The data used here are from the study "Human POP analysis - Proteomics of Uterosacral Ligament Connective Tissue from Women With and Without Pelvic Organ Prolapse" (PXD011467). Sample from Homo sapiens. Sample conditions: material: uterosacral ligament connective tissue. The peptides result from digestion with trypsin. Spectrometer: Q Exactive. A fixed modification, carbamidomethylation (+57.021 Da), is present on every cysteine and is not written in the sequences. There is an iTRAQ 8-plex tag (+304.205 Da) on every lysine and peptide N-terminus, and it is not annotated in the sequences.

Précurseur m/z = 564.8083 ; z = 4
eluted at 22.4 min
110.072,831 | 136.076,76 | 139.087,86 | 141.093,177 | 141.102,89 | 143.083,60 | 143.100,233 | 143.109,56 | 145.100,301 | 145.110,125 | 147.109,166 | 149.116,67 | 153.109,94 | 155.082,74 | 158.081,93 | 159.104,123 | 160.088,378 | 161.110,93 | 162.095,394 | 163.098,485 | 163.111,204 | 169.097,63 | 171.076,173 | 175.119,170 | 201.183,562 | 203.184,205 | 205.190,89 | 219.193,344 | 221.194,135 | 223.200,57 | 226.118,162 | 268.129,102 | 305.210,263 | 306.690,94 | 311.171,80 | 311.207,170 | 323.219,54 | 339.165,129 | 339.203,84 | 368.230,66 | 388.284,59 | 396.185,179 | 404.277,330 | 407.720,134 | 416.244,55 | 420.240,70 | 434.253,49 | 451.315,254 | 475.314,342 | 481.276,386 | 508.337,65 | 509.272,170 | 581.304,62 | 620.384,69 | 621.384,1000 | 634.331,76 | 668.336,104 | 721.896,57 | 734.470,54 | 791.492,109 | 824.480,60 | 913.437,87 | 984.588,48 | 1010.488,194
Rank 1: VAHSDKPGSTSTASFR (near certain, 99%)
Mods: only the fixed ones
Elemental formula: C83[13C]14H158N28[15N]2O31
Error: -3.5 ppm
Matched intensity: 24%
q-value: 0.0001
Protein: Vesicle-associated membrane protein-associated protein A (VAPA, Q9P0L0)
Position in protein: 206-221
Organism: Homo sapiens
Measured neutral mass: 2255.204 Da
Explained peaks:
110.072,831 [Imm-H] | 136.076,76 [?] | 139.087,86 [?] | 141.093,177 [?] | 141.102,89 [?] | 143.083,60 [?] | 143.100,233 [?] | 143.109,56 [?] | 145.100,301 [?] | 145.110,125 [?] | 147.109,166 [?] | 149.116,67 [?] | 153.109,94 [?] | 155.082,74 [?] | 158.081,93 [?] | 159.104,123 [?] | 160.088,378 [?] | 161.110,93 [?] | 162.095,394 [?] | 163.098,485 [?] | 163.111,204 [?] | 169.097,63 [?] | 171.076,173 [?] | 175.119,170 [y1+] | 201.183,562 [?] | 203.184,205 [?] | 205.190,89 [?] | 219.193,344 [?] | 221.194,135 [?] | 223.200,57 [?] | 226.118,162 [?] | 268.129,102 [?] | 305.210,263 [cleaved tag] | 306.690,94 [b3++] | 311.171,80 [?] | 311.207,170 [?] | 323.219,54 [?] | 339.165,129 [?] | 339.203,84 [?] | 368.230,66 [?] | 388.284,59 [?] | 396.185,179 [?] | 404.277,330 [b1+] | 407.720,134 [b5++] | 416.244,55 [b6+++] | 420.240,70 [?] | 434.253,49 [?] | 451.315,254 [?] | 475.314,342 [b2+] | 481.276,386 [?] | 508.337,65 [?] | 509.272,170 [?] | 581.304,62 [y5+] | 620.384,69 [?] | 621.384,1000 [?] | 634.331,76 [?] | 668.336,104 [y6+] | 721.896,57 [y11++] | 734.470,54 [?] | 791.492,109 [?] | 824.480,60 [?] | 913.437,87 [y9+] | 984.588,48 [?] | 1010.488,194 [y10+]